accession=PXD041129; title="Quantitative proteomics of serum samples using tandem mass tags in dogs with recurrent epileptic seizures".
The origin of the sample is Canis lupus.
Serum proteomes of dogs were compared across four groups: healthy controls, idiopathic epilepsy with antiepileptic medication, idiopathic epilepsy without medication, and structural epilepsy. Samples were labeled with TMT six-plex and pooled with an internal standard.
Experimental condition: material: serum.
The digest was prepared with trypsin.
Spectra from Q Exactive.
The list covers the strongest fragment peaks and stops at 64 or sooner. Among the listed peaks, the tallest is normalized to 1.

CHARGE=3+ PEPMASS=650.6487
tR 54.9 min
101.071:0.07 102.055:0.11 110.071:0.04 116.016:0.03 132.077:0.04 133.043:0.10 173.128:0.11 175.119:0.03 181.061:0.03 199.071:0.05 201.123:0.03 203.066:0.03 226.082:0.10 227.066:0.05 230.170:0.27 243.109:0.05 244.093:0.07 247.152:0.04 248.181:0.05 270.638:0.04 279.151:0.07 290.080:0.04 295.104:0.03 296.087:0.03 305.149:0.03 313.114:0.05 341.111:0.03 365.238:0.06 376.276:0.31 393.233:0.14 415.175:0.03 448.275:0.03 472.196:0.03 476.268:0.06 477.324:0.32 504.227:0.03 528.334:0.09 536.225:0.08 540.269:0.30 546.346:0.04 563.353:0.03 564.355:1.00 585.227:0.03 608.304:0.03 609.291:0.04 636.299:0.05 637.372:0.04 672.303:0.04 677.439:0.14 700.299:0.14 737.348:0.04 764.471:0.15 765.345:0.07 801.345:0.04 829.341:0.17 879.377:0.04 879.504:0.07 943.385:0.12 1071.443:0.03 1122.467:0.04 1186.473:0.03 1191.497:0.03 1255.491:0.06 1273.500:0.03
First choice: [+229.1629]-YM[+15.9949]C[+57.0215]ENQDSISTK[+229.1629] [0.99]
Mods: a TMT 6/10/11-plex tag on the N-terminus, oxidation on M2, carbamidomethylation on C3 and a TMT 6/10/11-plex tag on K12
Theoretical neutral mass: 1948.9276 Da
Error: -1.7 ppm
Explained intensity: 79%
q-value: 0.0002
Protein: Albumin (ALB, P49822)
Protein's organism: Canis lupus
Observed mass: 1948.924 Da
Order not shown by the fragments: none
Labelled peaks: y3 = 564.36 | y2 = 477.32 | y1 = 376.28 | b2 = 540.27 | cleaved tag = 230.17 | b4 = 829.34 | y5 = 764.47 | y4 = 677.44 | b3 = 700.30 | b1 = 393.23 | b5 = 943.39 | E immonium = 102.06 | int. SI-CO = 173.13 | int. EN-H2O = 226.08 | C(cam) immonium = 133.04 | y6 = 879.50 | int. EN = 244.09 | Q immonium = 101.07 | b4-CH4SO = 765.35 | a1 = 365.24 | b8-H2O = 1255.49 | b2-CH4SO = 476.27 | int. NQ = 243.11 | b3-CH4SO = 636.30 | a3 = 672.30 | int. C[+57.0215]E = 290.08 | b7-CH4SO = 1122.47 | y3-H2O = 546.35 | a4 = 801.35 | int. DS = 203.07 | int. SI = 201.12 | b7 = 1186.47 | b8 = 1273.50 | b6 = 1071.44